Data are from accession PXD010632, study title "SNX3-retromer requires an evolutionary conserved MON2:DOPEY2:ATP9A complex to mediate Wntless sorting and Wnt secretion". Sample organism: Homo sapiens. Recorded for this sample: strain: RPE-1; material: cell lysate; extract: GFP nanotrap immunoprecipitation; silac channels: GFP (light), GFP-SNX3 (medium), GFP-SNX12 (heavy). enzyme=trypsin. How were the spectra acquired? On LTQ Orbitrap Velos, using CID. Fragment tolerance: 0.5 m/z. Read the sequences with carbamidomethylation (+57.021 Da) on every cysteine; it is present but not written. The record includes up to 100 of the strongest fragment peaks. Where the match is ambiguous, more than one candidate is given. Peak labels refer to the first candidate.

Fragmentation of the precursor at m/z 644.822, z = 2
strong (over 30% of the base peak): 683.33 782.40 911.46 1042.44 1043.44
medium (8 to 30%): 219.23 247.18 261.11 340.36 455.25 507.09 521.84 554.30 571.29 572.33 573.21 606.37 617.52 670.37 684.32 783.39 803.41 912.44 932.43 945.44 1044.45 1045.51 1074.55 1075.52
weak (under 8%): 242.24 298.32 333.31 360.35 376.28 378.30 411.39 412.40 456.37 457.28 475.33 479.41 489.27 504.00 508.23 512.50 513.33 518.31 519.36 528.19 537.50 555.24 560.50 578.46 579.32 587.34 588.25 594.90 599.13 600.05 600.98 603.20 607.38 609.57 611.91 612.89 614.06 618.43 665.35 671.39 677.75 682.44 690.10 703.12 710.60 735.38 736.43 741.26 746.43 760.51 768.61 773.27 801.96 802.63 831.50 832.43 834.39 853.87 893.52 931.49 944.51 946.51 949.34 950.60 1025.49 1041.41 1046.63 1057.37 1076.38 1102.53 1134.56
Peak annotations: 340.36 y3 +GQK[Label:13C(6)15N(2)]; 455.25 y4 +D; 554.30 y5 +V; 683.33 y6 +E; 782.40 y7 +V; 911.46 y8 +E; 1042.44 y9 +M; 521.84 y9^2+; 571.29 y10^2+ +V; 247.18 b2 +FV; 378.30 b3 +M; 507.09 b4 +E; 606.37 b5 +V; 735.38 b6 +E; 834.39 b7 +V; 949.34 b8 +D; 1134.56 b10 +GQ; 665.35 y6-H2O; 893.52 y8-H2O; 1025.49 y9-NH3; 489.27 b4-H2O; 588.25 b5-H2O; 931.49 b8-H2O; 219.23 a2; 508.23 b4 13C; 555.24 y5 13C; 607.38 b5 13C; 684.32 y6 13C; 736.43 b6 13C; 783.39 y7 13C; 912.44 y8 13C; 1043.44 y9 13C
Interpretation: FVMEVEVDGQK[Label:13C(6)15N(2)]
Confidence in the match: almost certain, 99%
PTMs: a heavy SILAC label on K11
Elemental formula: C50[13C]6H89N11[15N]2O19S
Monoisotopic mass: 1287.6260 Da